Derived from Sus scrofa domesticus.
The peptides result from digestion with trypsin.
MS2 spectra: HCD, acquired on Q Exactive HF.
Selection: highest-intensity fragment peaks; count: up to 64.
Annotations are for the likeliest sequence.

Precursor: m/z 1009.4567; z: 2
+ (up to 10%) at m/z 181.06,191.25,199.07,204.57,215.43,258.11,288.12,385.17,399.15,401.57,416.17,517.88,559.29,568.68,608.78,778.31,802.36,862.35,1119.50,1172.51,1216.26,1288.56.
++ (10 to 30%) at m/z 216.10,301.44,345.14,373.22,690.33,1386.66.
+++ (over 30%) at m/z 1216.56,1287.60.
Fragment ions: 373.22 [y3 +TPR]; 559.29 [y5 +AD]; 690.33 [y6 +M]; 1119.50 [y11]; 1216.56 [y12 +P]; 608.78 [y12++]; 1287.60 [y13 +A]; 1386.66 [y14 +V]; 216.10 [b2 +SQ]; 345.14 [b3 +E]; 416.17 [b4 +A]; 802.36 [b8]; 199.07 [b2-NH3]; 399.15 [b4-NH3]; 258.11 [internal-QE]; 288.12 [internal-EAS]; 385.17 [internal-ADTP]
Peptide candidates:
  SQEASEVAPGSIGDMADTPR	0.99
Formula: C81H132N24O34S | Monoisotopic mass: 2016.9058 Da | Bond coverage: 10 of 19 | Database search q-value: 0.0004 | Precursor neutral mass: 2016.899 Da | Order not shown by the fragments: S1-Q2, S5-E6, G10-D14, A16-D17, T18-R20